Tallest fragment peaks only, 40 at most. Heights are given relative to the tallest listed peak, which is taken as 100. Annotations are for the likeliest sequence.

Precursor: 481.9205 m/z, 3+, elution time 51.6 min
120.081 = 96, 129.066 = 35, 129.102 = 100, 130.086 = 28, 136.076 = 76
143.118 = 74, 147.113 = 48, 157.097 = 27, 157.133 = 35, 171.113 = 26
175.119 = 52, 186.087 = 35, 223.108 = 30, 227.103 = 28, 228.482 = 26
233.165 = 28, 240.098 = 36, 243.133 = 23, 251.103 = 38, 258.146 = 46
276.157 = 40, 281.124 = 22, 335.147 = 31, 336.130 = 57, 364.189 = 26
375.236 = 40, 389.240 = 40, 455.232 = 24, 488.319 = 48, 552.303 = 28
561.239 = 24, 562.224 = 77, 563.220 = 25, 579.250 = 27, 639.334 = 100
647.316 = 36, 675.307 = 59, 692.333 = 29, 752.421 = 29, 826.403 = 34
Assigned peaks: 147.11 -> y1 +K, 276.16 -> y2 +E, 389.24 -> y3 +L, 552.30 -> y4 +Y, 639.33 -> y5 +S, 752.42 -> y6 +I, 579.25 -> b5, 692.33 -> b6 +I, 129.10 -> y1-H2O, 130.09 -> y1-NH3, 258.15 -> y2-H2O, 335.15 -> b3-H2O, 336.13 -> b3-NH3, 561.24 -> b5-H2O, 562.22 -> b5-NH3, 281.12 -> b5-H2O²⁺, 675.31 -> b6-NH3, 223.11 -> internal SY-CO, 227.10 -> internal PE, 243.13 -> internal EI, 251.10 -> internal SY, 364.19 -> internal ISY, 136.08 -> immonium Y
Potential peptides:
  QSHPEIISYLEK	0.99
Modifications: none
Elemental formula: C65H102N16O21
Precursor error: -0.6 ppm
Intensity explained: 60%
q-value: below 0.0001
From protein: LETM1 domain-containing protein 1 (LETMD1, Q6P1Q0)
Location: 189-200
Neutral mass: 1442.740 Da

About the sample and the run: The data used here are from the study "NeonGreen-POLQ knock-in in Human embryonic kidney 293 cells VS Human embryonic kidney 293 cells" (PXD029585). The sample was obtained from Homo sapiens. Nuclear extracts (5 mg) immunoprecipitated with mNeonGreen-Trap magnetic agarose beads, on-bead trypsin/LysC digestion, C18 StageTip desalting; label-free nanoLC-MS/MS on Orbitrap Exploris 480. The sample: strain: HEK-293T; material: nuclear extract; extract: mNeonGreen-Trap immunoprecipitation. Proteolytic enzyme: trypsin. Instrument: Orbitrap Exploris 480; fragmentation: HCD.